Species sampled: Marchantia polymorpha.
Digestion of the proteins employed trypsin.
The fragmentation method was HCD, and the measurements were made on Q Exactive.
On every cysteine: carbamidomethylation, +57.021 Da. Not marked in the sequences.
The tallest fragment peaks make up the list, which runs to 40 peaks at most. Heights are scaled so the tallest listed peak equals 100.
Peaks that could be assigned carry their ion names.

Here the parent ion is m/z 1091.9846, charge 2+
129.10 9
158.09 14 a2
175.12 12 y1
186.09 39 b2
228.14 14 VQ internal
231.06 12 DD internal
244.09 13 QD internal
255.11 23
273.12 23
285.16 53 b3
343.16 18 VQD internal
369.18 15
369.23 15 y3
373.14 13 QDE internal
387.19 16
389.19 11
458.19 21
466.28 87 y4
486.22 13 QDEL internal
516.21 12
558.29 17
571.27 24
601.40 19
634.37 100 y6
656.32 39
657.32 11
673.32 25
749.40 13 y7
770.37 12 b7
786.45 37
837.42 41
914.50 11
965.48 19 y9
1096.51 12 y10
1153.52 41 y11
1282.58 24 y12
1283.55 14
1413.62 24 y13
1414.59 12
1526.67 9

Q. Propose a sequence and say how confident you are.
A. NAVQDELMEGMTDDPAPPPR 0.90

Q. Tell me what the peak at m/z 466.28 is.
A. At m/z 466.28: y4, corresponding to the last 4 residues (PPPR), charge 1+.

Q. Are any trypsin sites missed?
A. Missed cleavages: none.

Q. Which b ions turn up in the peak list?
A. b2, b3 and b7.

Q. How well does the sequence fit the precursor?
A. The calculated m/z equals 1091.9908; accordingly, the error equals -5.7 ppm.